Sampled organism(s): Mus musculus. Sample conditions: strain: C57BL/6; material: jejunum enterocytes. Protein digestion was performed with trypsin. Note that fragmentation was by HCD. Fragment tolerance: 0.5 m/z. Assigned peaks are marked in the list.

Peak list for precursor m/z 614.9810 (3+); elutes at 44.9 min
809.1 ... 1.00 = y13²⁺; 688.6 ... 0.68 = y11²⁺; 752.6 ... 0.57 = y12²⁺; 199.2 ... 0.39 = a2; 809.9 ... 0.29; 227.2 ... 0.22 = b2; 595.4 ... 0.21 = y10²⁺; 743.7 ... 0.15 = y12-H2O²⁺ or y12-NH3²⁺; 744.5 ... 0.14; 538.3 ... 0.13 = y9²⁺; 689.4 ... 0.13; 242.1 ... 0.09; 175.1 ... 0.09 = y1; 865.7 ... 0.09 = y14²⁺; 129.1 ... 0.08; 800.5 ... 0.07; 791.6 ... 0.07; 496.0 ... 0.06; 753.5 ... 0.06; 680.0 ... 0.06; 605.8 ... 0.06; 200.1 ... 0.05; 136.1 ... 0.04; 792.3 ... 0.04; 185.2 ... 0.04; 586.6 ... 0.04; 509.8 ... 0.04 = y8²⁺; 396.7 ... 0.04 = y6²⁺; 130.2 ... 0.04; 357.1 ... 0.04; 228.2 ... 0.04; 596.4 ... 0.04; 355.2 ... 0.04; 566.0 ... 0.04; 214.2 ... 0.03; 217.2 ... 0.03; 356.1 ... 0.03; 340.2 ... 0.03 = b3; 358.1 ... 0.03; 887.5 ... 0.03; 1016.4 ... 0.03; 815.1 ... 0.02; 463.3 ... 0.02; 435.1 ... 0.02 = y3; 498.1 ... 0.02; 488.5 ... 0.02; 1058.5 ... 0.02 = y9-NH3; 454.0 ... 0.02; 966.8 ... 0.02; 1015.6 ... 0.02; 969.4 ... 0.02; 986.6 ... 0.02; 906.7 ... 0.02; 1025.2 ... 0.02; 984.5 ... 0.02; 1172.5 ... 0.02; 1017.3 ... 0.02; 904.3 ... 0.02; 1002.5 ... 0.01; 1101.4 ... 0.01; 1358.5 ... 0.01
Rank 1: LIIQWNGPESNRMER (prob. 99%)
Chemical formula: C79H127N25O24S
Theoretical neutral mass: 1841.9207 Da
Explained intensity: 64%
Cleavages seen: 10 of 14
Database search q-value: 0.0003
Observed mass: 1841.921 Da
Order not shown by the fragments: P8-E9, S10-R12, M13-E14